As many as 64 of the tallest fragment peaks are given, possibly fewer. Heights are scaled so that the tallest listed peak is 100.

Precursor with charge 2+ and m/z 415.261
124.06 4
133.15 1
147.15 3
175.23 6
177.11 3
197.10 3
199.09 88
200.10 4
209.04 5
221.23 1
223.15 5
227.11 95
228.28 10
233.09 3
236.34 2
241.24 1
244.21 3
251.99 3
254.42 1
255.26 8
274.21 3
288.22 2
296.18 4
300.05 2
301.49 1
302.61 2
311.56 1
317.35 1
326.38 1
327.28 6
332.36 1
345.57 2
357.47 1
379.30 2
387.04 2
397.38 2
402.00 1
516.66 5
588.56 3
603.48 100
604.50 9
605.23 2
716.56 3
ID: LISDIIR, 0.55 / ILTIDVR, 0.05
Neutral mass: 828.507 Da
Fragment ions for the leading candidate: 175.23 (y1+), 227.11 (b2+), 288.22 (y2+), 603.48 (y5+), 604.50 (y5+ iso1), 716.56 (y6+)

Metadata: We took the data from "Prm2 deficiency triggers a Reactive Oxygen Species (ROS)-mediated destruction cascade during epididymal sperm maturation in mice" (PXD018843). The sample is from Mus musculus. Enzyme: trypsin. Spectra were acquired by CID fragmentation; the instrument was LTQ Orbitrap Elite. MS2 resolution: low (0.5 m/z tolerance).